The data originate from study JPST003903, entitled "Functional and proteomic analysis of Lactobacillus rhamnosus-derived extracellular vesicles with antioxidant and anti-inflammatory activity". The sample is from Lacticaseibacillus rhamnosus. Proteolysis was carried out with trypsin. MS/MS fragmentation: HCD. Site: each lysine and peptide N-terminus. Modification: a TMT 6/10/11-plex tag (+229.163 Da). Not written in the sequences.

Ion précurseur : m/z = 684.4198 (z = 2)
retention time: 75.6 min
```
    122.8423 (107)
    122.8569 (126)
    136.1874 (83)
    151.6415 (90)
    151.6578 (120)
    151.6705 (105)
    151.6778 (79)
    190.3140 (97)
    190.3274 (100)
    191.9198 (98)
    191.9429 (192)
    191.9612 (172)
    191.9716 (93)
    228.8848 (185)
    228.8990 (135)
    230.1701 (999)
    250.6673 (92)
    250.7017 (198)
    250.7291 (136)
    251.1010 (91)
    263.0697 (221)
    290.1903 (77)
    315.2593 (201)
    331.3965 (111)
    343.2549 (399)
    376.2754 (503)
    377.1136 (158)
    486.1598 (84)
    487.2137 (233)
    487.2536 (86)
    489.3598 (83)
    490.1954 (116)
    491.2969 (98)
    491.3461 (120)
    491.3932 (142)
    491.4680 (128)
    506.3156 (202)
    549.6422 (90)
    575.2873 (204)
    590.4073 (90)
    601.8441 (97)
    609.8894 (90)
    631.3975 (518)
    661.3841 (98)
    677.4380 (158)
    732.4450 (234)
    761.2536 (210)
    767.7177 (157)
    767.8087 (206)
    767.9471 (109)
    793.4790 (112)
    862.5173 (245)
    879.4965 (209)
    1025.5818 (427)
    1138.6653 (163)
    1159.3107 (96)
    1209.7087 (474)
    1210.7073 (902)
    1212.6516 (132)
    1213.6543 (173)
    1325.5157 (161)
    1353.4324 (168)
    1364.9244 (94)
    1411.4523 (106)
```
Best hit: LYGQSTIK
Probability correct: 99%
Chemical formula: C57[13C]8H108N12[15N]2O17 | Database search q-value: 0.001 | Measured neutral mass: 1366.825 Da | Order taken from the database: G3-Q4
Fragment matches: y1 +K 376.2754, y2 +I 489.3598, y3 +T 590.4073, y4 +S 677.4380, y6 +GQ 862.5173, y7 +Y 1025.5818, b1 +L 343.2549, b2 +Y 506.3156, a1 315.2593, intact tag 230.1701